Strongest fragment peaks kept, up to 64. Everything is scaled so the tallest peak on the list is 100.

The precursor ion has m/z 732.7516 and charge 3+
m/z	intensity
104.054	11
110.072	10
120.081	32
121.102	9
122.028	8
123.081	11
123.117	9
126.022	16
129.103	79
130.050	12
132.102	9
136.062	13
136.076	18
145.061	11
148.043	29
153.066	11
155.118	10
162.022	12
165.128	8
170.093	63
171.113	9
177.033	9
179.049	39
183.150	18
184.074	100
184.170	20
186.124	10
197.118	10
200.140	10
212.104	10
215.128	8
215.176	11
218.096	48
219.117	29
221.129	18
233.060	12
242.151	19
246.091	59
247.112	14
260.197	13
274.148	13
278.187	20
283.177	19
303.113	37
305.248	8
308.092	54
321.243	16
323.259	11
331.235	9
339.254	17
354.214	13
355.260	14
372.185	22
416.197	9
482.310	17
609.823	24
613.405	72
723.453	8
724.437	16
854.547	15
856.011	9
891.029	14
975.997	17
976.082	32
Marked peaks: immonium M 104.054 | y1 132.102 | a2 218.096 | GLA internal 242.151 | b2 246.091 | y2 260.197 | PGK internal 283.177 | b3 303.113 | y3 331.235 | PGKA internal 354.214 | b4 416.197 | PGKAK internal 482.310 | y6 613.405 | y7-NH3 724.437 | y8 854.547 | y16 2+ 891.029 | y18 2+ 976.082
Suggested sequence: NMGLAMKLQNLQLQPGKAKL - probable
Modified residues: none
Formula: C96H170N28O26S2
Calculated monoisotopic mass: 2195.2282 Da
Intensity explained: 31%
Bonds covered: 8 of 19
Protein: Sterol carrier protein 2 (Scp2, P32020)
Position in protein: 528-547
Species: Mus musculus
Observed mass: 2195.233 Da
Order not fixed by the main ion series: N1-M2, A5-Q12, L13-Q14, P15-K17

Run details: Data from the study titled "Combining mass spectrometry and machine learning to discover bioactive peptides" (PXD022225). The sample was obtained from Mus musculus. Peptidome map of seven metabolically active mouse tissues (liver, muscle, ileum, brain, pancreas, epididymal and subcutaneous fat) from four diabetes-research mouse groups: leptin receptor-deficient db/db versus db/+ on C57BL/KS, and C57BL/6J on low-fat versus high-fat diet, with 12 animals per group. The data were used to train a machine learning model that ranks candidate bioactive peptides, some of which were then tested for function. Conditions of this sample: material: liver; strain: C57BL/KS; genotype: Lepr db/+; health: lean control; time: age 15 weeks. The experiment did not involve protease digestion of the sample. Peptide fragmentation: HCD.